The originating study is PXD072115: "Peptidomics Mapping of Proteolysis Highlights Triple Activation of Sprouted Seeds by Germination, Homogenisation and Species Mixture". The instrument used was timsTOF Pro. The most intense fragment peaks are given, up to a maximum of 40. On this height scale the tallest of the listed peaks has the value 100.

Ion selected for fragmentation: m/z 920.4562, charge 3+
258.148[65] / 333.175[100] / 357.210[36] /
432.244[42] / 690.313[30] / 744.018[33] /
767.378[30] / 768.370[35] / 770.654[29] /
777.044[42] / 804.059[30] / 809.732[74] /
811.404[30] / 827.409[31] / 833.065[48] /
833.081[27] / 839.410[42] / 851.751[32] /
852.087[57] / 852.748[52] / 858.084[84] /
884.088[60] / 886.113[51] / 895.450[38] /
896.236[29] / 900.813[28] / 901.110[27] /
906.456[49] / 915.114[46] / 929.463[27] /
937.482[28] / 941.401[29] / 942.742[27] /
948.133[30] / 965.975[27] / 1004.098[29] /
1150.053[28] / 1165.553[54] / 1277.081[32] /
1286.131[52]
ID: VKKPIENMTSSGNQVDQGGGSNVVSGIG
Certainty: 60%
Peaks accounted for: 333.175 = y4 | 432.244 = y5 | 1286.131 = b26^2